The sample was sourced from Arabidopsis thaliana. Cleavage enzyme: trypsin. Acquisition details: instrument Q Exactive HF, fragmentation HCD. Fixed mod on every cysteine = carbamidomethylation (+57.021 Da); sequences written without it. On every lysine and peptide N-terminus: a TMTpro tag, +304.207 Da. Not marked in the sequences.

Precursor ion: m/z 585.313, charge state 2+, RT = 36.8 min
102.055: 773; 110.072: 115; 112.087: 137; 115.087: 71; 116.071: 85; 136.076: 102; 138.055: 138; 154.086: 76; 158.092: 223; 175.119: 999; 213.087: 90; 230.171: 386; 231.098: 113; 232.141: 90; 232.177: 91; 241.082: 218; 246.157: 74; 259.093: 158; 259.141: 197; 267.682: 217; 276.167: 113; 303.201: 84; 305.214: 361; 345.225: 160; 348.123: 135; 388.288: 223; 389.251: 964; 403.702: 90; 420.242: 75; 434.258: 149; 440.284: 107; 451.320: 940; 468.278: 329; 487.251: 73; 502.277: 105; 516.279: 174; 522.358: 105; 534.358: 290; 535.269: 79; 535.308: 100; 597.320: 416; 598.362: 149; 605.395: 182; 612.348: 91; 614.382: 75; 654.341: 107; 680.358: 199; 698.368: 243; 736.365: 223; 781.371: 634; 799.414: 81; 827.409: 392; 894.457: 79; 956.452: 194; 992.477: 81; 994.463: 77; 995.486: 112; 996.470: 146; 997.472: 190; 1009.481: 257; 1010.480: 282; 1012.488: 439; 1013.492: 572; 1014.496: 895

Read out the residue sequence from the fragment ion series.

Precursor m/z = 585.313, charge = 2+, neutral mass = 1168.611 Da.

y series (read from the C-terminus; start 19.018, water plus a proton):
y1 175.119: +156.101 = R
y2 276.167: +101.048 = T
y3 389.251: +113.084 = L/I
y 736.365: +347.114 = a gap of unknown composition
Last y ion to whole peptide (MH+): 433.25 = E with the terminal +304.21

b ions read from the N-terminal end; the starting point is a proton (1.007):
b1 434.258: +433.251 = E with the terminal +304.21
b2 535.308: +101.050 = T
b4 781.371: +246.063 = a gap that may be D + M (this step gives no order)
b5 894.457: +113.086 = L/I
MH+ - H2O - last b ion: 257.15 = a gap that may be R + T (this step gives no order)

Result: ET<246.063>LTR, incomplete where a mass is shown. L stands for leucine or isoleucine, which have the same mass.

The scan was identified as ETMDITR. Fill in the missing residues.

246.063 = MD (calculated 246.067)
Calculated mass 1168.608 Da; observed 1168.611 Da.

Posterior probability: 0.98
Assignments:
ion	m/z
E immonium	102.055
R-NH3 immonium	112.087
y1-NH3	158.092
y1	175.119
y2-NH3	259.141
y2	276.167
tag ion	305.214
int(TMD)	348.123
y3	389.251
b1	434.258
y4-NH3	487.251
b2	535.308
y6	736.365
b4	781.371
b5	894.457